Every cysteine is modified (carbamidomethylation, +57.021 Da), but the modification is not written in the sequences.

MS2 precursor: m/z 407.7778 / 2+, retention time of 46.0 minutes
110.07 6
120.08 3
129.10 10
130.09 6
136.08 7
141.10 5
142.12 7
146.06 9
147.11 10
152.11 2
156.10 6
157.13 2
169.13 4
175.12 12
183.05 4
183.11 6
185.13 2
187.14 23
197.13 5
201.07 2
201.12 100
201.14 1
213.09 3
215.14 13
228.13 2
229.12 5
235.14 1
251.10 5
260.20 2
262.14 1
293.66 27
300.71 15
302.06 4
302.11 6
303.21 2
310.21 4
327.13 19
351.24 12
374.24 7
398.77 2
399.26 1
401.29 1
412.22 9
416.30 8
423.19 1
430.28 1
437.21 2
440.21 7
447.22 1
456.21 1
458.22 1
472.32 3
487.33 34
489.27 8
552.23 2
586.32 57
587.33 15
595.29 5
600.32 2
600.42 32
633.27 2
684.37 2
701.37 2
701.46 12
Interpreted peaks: y1 = 175.12 | a2 = 187.14 | b2-H2O = 197.13 | b2 = 215.14 | y5 2+ = 300.71 | y2 = 303.21 | b3-H2O = 310.21 | y6 2+ = 351.24 | p-H2O 2+ = 398.77 | b4 = 399.26 | y3 = 416.30 | y4 = 487.33 | y5 = 600.42 | y6 = 701.46
Peptide matches:
- LTIAIKR (tentative)
- ITLAIKR (tentative)
Precursor neutral mass: 813.541 Da

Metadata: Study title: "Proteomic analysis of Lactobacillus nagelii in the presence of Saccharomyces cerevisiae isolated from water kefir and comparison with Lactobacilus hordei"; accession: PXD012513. Conditions of this sample: organism: Liquorilactobacillus hordei; strain: TMW 1.1822; material: whole culture cells; treatment: none (single culture); time: 10 hour; medium: water kefir medium. Peptides were produced with trypsin as the protease. How were the spectra acquired? On Q Exactive HF, using HCD.